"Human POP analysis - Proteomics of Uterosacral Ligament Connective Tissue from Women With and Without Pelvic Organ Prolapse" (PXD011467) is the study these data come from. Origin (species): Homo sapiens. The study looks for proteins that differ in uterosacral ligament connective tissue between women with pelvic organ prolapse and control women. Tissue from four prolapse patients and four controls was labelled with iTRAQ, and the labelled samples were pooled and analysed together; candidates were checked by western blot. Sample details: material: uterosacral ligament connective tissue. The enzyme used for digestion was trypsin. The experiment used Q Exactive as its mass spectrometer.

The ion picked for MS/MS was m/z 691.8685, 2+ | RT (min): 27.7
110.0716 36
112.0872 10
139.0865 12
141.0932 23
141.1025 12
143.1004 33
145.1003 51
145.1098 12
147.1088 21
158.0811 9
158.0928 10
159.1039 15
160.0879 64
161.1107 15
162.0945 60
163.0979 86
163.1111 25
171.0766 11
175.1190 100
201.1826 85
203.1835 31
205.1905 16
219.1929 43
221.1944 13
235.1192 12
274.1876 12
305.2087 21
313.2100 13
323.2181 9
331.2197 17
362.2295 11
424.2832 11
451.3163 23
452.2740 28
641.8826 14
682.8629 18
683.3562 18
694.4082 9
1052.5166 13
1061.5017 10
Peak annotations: 175.1190 is y(1) +R | 331.2197 is y(2) +R | 694.4082 is b(3) +[iTRAQ8plex]-FLE | 1052.5166 is b(6) +NED | 158.0928 is y(1)-NH3 | 313.2100 is y(2)-H2O | 424.2832 is a(1) | 682.8629 is p-H2O^2+ | 683.3562 is p-NH3^2+ | 112.0872 is imm R-NH3
Putative peptide: [iTRAQ8plex]-FLENEDRR
How sure: 98%
Mods: an iTRAQ 8-plex tag on the N-terminus; Formula: C52[13C]7H95N18[15N]O19; Mass error: -2.3 ppm; Matched intensity: 21%; Bond coverage: 3 of 7; Residues whose order the peaks leave open: F1-E3, N4-D6